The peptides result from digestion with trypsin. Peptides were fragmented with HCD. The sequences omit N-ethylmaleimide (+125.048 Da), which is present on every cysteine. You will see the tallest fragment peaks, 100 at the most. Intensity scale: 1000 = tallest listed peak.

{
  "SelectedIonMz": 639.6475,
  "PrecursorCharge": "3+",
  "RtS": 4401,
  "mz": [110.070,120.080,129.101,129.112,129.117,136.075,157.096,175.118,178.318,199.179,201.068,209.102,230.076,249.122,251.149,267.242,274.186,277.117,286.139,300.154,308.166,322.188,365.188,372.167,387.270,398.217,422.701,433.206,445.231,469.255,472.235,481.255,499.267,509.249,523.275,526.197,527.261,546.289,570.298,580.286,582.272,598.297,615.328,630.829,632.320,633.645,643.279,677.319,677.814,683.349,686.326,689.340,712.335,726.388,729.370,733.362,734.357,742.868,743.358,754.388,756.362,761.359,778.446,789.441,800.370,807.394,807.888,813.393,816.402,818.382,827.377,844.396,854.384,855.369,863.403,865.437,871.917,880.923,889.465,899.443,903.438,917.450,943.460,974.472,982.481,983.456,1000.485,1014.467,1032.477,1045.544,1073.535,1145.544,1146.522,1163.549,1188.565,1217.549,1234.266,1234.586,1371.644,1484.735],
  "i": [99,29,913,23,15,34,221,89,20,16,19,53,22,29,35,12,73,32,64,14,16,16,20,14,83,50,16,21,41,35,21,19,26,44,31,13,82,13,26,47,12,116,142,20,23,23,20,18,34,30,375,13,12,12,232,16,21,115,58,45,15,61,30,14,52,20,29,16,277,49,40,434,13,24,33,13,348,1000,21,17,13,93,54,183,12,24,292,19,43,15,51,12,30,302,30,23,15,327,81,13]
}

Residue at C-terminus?
The residue is arginine (R).

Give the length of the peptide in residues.
Number of residues: 16.

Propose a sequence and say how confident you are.
GVEFIHAYGVDNCLVR
Estimated confidence: secure, 99%

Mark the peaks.
175.118 → y1
274.186 → y2
387.270 → y3
615.328 → y4
308.166 → y4^2
729.370 → y5
365.188 → y5^2
844.396 → y6
422.701 → y6^2
943.460 → y7
472.235 → y7^2
1000.485 → y8
1163.549 → y9
582.272 → y9^2
1234.586 → y10
1371.644 → y11
686.326 → y11^2
1484.735 → y12
742.868 → y12^2
816.402 → y13^2
880.923 → y14^2
157.096 → b2
286.139 → b3
433.206 → b4
546.289 → b5
683.349 → b6
754.388 → b7
917.450 → b8
974.472 → b9
1073.535 → b10
1188.565 → b11
871.917 → b15^2
598.297 → y4-NH3
827.377 → y6-NH3
982.481 → y8-H2O
983.456 → y8-NH3
1145.544 → y9-H2O
1146.522 → y9-NH3
1217.549 → y10-NH3
677.319 → y11-H2O^2
677.814 → y11-NH3^2
734.357 → y12-NH3^2
807.394 → y13-H2O^2
807.888 → y13-NH3^2
899.443 → b8-H2O
863.403 → b15-NH3^2
129.101 → a2
726.388 → a7
1045.544 → a10
633.645 → precursor-H2O^3
209.102 → internal HA
230.076 → internal DN
249.122 → internal EF-CO
251.149 → internal IH
277.117 → internal EF
322.188 → internal IHA
372.167 → internal HAY
398.217 → internal FIH
469.255 → internal FIHA
527.261 → internal EFIH
110.070 → H immonium
120.080 → F immonium
129.112 → R immonium
136.075 → Y immonium

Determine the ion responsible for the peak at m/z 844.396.
The ion y6 gives the peak at m/z 844.396; it corresponds to the last 6 residues (DNCLVR), charge 1+.

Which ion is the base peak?
m/z 880.923, ion y14^2, the last 14 residues (EFIHAYGVDNCLVR), charge 2+.